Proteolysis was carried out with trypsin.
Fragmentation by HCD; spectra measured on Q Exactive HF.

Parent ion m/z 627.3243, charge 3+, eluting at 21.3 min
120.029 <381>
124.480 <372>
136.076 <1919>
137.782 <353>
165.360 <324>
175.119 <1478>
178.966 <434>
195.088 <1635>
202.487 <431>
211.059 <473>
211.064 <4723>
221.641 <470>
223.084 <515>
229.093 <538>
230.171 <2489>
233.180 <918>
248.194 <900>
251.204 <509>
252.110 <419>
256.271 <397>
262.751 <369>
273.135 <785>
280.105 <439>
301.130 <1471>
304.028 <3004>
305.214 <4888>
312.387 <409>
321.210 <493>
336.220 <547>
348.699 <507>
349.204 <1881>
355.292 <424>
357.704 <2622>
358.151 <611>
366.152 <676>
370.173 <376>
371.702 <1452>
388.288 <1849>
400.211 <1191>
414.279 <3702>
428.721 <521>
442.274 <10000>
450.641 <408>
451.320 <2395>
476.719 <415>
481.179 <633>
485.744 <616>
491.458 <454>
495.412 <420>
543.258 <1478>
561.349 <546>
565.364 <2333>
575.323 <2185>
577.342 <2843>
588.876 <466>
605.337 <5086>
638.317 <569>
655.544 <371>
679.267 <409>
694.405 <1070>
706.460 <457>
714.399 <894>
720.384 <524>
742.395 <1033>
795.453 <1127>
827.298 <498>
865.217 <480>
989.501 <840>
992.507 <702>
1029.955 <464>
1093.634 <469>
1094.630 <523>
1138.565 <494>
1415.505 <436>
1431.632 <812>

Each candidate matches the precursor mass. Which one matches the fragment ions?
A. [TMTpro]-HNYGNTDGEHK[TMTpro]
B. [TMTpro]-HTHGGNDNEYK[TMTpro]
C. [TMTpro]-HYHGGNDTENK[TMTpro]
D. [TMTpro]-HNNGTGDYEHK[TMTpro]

Candidate C. Count of matched b and y ions: 3 for A, 3 for B, 15 for C and 3 for D.

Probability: 99%
Matched peaks:
442.274: b1+
605.337: b2+
305.214: intact tag
414.279: a1+
577.342: a2+
451.320: y1+
565.364: y2+
136.076: Imm-Y
195.088: int(HG)
543.258: b7++
301.130: int(YH)
371.702: b3++
400.211: b4++
795.453: y4+
694.405: y3+
742.395: b3+
714.399: a3+
273.135: int(YH-CO)
366.152: int(HGGN)
485.744: b6++
358.151: int(YHG)
638.317: y9++
229.093: int(GGN)
428.721: b5++
1138.565: y8+
221.641: b1++
252.110: int(HGG)